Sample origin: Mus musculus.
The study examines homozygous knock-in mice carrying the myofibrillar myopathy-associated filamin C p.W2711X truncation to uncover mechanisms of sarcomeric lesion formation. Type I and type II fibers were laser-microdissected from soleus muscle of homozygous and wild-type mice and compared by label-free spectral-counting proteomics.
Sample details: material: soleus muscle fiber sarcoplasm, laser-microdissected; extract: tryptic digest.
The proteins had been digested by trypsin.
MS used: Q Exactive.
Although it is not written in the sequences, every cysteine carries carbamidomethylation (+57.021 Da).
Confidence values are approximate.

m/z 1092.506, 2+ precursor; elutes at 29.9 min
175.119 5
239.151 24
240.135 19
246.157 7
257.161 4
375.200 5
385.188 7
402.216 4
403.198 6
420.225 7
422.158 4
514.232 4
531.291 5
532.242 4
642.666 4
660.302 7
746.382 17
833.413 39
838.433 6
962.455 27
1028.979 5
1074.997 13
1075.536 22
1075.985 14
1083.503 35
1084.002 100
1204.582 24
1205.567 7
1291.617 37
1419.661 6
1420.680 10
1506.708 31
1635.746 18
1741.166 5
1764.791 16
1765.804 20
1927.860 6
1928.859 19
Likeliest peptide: QKYEESQSELESSQK(+27.99)EAR
Estimated probability: 90%
Elemental formula: C89H142N26O38 | Intensity explained: 84% | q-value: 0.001 | Residues the ladder does not order: Q1-K2, S13-Q14
Ion assignments:
mz,ion
175.119,y1
246.157,y2
375.200,y3
531.291,y4
746.382,y6
833.413,y7
962.455,y8
1075.536,y9
1204.582,y10
1291.617,y11
1419.661,y12
1506.708,y13
1635.746,y14
1764.791,y15
1927.860,y16
257.161,b2
420.225,b3
239.151,b2-H2O
240.135,b2-NH3
402.216,b3-H2O
403.198,b3-NH3
532.242,b4-NH3
660.302,b5-H2O
1083.503,p-H2O++
1084.002,p-NH3++
422.158,internal YEE
1765.804,y15 isotope